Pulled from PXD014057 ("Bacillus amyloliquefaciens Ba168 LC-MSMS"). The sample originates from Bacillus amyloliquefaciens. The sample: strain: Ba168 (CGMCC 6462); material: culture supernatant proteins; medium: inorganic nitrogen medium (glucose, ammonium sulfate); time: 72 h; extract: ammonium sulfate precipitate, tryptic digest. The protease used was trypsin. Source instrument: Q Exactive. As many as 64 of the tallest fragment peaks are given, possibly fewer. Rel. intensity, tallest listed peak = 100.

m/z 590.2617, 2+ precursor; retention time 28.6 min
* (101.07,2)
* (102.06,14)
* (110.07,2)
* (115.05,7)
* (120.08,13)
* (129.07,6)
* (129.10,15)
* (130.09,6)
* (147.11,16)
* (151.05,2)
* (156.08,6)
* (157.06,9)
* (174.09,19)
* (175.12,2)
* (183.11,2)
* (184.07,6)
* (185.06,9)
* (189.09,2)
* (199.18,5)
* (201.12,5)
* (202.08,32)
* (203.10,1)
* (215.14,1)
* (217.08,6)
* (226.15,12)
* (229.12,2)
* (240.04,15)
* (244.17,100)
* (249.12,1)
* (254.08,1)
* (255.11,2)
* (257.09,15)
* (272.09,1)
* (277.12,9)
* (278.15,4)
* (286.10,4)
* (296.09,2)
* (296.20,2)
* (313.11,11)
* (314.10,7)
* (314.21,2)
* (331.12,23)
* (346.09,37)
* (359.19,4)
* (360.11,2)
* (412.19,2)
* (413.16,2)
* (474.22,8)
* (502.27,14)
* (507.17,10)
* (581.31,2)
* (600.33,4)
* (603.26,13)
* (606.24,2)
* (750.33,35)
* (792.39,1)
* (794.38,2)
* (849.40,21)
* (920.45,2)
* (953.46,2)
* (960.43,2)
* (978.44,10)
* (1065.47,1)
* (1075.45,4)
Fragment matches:
Imm-E 102.06
Imm-F 120.08
y(1)-H2O 129.10
y(1)-NH3 130.09
y(1) 147.11
a(2) 174.09
b(2)-H2O 184.07
b(2)-NH3 185.06
internal SE-CO 189.09
internal EV-CO 201.12
b(2) 202.08
internal SE 217.08
y(2)-H2O 226.15
internal EV 229.12
y(2) 244.17
internal FE-CO 249.12
internal FE 277.12
b(3)-H2O 313.11
b(3)-NH3 314.10
b(3) 331.12
y(3) 359.19
internal EDD 360.11
b(4)-H2O 412.19
b(4)-NH3 413.16
y(4) 474.22
internal FEDD 507.17
y(5) 603.26
y(6) 750.33
y(7) 849.40
y(8)-H2O 960.43
y(8) 978.44
y(9) 1065.47
Best match: NSEVFEDDPK [firm, 99%]
Formula: C50H74N12O21 | Calculated monoisotopic mass: 1178.5091 Da | Share of listed intensity explained: 72% | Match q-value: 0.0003 | Species: Bacillus amyloliquefaciens | Order taken from the database: none